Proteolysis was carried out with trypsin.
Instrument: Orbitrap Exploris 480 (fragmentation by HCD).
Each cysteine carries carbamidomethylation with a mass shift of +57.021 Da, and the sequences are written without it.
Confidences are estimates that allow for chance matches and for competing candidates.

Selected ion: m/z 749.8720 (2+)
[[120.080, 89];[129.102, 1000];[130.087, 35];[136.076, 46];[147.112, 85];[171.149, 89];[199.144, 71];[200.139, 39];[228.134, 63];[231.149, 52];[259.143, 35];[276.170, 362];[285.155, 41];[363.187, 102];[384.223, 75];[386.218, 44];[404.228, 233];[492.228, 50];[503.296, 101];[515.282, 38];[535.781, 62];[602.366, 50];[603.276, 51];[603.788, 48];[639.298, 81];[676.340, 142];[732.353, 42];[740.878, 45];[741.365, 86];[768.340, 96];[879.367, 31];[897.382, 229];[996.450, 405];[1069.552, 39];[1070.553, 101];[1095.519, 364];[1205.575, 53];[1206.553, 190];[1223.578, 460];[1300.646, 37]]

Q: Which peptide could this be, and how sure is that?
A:
- FKQVVEEFESEK: 99%

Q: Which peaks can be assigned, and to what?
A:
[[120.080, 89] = imm F;[129.102, 1000] = y1-H2O;[130.087, 35] = y1-NH3;[136.076, 46] = none;[147.112, 85] = y1;[171.149, 89] = internal VV-CO;[199.144, 71] = internal VV;[200.139, 39] = internal QV-CO;[228.134, 63] = internal QV;[231.149, 52] = none;[259.143, 35] = b2-NH3;[276.170, 362] = b2;[285.155, 41] = none;[363.187, 102] = y3;[384.223, 75] = none;[386.218, 44] = b3-H2O;[404.228, 233] = b3;[492.228, 50] = y4;[503.296, 101] = b4;[515.282, 38] = none;[535.781, 62] = none;[602.366, 50] = b5;[603.276, 51] = none;[603.788, 48] = b10-NH3^2;[639.298, 81] = y5;[676.340, 142] = y11^2;[732.353, 42] = none;[740.878, 45] = none;[741.365, 86] = prec-NH3^2;[768.340, 96] = y6;[879.367, 31] = y7-H2O;[897.382, 229] = y7;[996.450, 405] = y8;[1069.552, 39] = none;[1070.553, 101] = none;[1095.519, 364] = y9;[1205.575, 53] = b10-H2O;[1206.553, 190] = none;[1223.578, 460] = none;[1300.646, 37] = none]